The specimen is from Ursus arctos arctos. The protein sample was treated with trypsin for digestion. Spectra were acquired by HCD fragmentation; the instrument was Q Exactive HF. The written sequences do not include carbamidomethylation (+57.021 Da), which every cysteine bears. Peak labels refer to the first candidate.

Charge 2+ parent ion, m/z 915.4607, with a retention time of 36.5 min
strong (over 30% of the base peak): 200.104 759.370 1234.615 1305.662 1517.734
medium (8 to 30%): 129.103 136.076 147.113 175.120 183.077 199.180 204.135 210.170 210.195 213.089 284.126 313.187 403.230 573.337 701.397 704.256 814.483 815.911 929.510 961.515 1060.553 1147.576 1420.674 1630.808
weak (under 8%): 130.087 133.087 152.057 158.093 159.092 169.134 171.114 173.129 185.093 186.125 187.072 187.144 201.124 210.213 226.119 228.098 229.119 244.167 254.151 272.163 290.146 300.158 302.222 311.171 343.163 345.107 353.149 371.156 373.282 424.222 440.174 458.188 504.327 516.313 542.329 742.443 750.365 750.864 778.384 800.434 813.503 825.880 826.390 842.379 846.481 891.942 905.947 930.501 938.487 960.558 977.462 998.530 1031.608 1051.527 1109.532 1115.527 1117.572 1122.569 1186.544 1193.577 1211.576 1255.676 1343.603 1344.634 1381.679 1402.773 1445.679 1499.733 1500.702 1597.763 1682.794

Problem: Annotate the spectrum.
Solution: 175.120 = y1, 290.146 = y2, 403.230 = y3, 516.313 = y4, 573.337 = y5, 701.397 = y6, 814.483 = y7, 929.510 = y8, 1060.553 = y9, 1147.576 = y10, 1234.615 = y11, 1305.662 = y12, 1420.674 = y13, 1517.734 = y14, 759.370 = y14++, 1630.808 = y15, 815.911 = y15++, 200.104 = b2, 313.187 = b3, 158.093 = y1-NH3, 1499.733 = y14-H2O, 1500.702 = y14-NH3, 750.365 = y14-H2O++, 750.864 = y14-NH3++, 183.077 = b2-NH3, 171.114 = GL internal, 185.093 = PD-CO internal, 187.072 = DA internal, 201.124 = DL-CO internal, 213.089 = PD internal, 229.119 = DL internal, 284.126 = PDA internal, 371.156 = PDAS internal, 458.188 = PDASS internal

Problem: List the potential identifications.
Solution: AQLPDASSMDLQGLIDR 0.99